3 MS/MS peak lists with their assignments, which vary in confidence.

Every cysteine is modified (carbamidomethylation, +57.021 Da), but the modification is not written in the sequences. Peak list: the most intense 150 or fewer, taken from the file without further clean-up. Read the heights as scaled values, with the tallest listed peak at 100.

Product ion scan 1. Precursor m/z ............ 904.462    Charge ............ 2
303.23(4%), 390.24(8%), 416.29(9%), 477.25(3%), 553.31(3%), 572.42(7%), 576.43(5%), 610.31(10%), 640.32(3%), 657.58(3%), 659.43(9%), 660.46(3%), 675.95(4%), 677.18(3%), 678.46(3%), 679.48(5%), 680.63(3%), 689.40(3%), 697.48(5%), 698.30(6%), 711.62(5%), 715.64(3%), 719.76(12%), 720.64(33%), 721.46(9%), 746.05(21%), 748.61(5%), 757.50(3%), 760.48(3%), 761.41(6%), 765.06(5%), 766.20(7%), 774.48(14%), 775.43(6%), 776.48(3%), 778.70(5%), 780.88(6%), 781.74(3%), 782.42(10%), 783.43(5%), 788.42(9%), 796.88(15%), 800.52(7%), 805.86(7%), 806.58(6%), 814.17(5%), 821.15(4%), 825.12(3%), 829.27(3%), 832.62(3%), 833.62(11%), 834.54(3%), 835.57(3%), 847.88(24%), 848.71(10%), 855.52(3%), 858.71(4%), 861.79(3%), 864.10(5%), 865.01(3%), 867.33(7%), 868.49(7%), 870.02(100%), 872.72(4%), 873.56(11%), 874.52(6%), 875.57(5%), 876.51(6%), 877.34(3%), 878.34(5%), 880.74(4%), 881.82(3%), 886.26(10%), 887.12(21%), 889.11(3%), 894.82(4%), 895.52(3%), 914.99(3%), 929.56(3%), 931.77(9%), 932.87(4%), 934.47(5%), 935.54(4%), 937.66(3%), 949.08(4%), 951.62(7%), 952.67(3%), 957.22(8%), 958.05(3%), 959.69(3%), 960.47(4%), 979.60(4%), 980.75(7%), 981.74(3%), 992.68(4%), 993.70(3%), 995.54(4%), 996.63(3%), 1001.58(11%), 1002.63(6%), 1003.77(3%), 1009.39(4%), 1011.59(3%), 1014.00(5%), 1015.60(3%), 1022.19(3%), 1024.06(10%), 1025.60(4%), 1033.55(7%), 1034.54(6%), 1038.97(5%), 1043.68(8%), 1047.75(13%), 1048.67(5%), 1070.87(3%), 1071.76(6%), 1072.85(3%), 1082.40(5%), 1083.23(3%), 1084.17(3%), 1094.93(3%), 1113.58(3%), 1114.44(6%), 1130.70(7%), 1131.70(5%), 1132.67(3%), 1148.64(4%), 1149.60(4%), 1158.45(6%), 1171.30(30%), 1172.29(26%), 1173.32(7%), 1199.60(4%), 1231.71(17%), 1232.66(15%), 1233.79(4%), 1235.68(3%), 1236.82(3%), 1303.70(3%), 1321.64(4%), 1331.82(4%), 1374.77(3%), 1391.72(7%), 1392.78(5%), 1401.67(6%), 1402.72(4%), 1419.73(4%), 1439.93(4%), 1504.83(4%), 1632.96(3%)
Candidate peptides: {"LYEAVTEQVDSGVLQR as its M+1 isotope": "99%"}
Mods: none
Formula: C78H127N21O28
Explained intensity: 21%
Organism: Chlamydomonas reinhardtii
Annotation: y2 (303.23) | y3 (416.29) | b4 (477.25) | y5 (572.42) | b5 (576.43) | y6 or b6-H2O (659.43) | y7 (774.48) | y7 M+1 (775.43) | b7-H2O (788.42) | y15++ (847.88) | y8-H2O (855.52) | y8 (873.56) | y8 M+1 (874.52) | b8 (934.47) | y9 (1001.58) | y9 M+1 (1002.63) | b9-H2O (1015.60) | b9 (1033.55) | b9 M+1 (1034.54) | y10-NH3 (1113.58) | b10 (1148.64) | y11 (1231.71) | y11 M+1 (1232.66) | b11 (1235.68) | b13-NH3 (1374.77) | b13 (1391.72) | b13 M+1 (1392.78) | b14 (1504.83)

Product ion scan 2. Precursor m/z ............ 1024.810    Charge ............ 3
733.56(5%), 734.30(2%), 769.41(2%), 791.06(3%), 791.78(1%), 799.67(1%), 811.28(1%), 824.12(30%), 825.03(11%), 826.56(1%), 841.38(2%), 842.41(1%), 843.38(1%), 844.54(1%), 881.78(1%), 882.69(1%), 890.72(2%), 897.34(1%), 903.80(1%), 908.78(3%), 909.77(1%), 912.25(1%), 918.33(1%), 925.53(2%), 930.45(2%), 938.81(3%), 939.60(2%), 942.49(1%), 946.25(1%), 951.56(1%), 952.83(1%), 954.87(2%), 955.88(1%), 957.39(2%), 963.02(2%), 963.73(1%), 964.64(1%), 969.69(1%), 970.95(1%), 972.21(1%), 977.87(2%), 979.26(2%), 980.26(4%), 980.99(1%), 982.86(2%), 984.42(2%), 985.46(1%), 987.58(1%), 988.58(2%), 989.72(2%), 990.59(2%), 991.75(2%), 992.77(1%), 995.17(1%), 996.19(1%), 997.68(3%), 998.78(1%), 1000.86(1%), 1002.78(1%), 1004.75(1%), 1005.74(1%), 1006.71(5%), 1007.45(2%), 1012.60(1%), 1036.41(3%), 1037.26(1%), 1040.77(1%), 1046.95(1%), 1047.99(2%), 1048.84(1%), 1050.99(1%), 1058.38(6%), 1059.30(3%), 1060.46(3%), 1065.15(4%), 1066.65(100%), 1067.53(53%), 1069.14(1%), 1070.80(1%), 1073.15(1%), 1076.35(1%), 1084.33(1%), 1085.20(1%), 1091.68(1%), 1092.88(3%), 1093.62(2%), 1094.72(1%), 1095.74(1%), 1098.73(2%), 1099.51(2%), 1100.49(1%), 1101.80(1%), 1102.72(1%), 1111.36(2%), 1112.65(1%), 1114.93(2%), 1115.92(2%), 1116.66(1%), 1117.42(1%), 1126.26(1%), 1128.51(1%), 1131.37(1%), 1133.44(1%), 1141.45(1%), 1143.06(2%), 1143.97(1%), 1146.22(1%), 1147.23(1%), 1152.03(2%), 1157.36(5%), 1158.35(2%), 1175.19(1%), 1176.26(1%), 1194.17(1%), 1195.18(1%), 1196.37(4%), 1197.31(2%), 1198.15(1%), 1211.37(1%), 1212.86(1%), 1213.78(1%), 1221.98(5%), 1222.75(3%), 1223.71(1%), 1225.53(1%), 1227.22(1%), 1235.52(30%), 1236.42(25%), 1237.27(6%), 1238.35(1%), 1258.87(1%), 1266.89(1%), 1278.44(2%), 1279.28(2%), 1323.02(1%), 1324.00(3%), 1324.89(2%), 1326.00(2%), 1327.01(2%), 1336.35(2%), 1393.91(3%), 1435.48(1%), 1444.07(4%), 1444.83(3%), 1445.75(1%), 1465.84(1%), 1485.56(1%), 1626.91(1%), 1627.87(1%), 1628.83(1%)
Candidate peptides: {"ALTDDLEELYQQADPEKDN[+0.9840]LCLYGTR as its M+1 isotope": "55%", "ALTDDLEELYQQ[+0.9840]ADPEKDNLCLYGTR as its M+1 isotope": "10%", "ALTDDLEELYQ[+0.9840]QADPEKDNLCLYGTR as its M+1 isotope": "10%"}
Annotation, taking the likeliest candidate: y17++ (1036.41) | y20++ (1221.98) | y22++ (1336.35) | y23++ (1393.91) | y24++ (1444.07)

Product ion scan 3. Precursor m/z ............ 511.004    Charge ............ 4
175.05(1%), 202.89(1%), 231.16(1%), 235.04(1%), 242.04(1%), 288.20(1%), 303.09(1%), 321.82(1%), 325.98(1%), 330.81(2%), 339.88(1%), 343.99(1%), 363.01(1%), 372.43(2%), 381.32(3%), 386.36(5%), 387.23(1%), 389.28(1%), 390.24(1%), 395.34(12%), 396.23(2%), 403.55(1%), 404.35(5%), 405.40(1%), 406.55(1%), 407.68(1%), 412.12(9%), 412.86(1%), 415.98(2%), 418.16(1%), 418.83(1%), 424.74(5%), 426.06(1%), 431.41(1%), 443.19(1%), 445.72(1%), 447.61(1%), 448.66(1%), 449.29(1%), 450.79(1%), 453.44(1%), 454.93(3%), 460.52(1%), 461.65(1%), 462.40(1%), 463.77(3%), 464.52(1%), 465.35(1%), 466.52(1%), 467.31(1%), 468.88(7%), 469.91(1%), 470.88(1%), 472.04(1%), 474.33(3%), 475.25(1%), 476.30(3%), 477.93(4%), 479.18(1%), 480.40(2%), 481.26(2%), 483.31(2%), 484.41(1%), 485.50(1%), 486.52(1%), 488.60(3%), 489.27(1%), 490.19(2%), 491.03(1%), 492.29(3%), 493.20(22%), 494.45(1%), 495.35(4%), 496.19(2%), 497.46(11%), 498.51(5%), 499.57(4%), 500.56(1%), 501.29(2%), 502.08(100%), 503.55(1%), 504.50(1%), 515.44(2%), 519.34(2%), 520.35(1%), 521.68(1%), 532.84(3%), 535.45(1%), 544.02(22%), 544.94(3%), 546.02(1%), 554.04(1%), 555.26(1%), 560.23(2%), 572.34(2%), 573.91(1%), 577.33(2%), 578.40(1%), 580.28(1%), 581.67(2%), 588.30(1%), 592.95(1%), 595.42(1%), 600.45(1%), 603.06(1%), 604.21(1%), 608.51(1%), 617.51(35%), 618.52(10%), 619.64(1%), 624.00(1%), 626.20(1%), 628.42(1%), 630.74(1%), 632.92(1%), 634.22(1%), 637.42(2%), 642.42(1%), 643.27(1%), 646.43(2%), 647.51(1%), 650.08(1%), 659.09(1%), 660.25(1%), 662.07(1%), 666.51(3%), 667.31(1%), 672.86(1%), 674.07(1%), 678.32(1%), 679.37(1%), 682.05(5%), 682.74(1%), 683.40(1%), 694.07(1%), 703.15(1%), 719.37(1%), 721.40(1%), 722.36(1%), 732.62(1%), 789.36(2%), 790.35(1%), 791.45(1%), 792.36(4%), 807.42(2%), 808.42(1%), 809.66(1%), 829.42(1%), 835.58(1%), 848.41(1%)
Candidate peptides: {"ERYAGTEFGPSNLVDKEK as its M+1 isotope": "99%"}
Mods: none
Formula: C89H138N24O31
Explained intensity: 23%
Annotation: b7-H2O++ (395.34) | y11+++ (412.12) | b9-H2O++ (497.46) | y9++ (515.44) | y10++ (544.02) | y11++ (617.51) | y12++ (682.05) | b7-H2O (789.36) | b7-H2O M+1 (790.35)

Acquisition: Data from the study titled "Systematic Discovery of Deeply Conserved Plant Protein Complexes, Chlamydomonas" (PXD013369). Sample origin: Chlamydomonas reinhardtii. The sample: run type: fraction series; strain: UTEX 2337 (cell wall-less); material: whole cells; extract: nuclear extract (CelLytic PN kit); method: size exclusion fractionation (BioSep-SEC-s4000), Orbitrap Fusion; fraction: 34. Proteins were digested with trypsin. The fragment scans are low resolution (about ±0.5 m/z).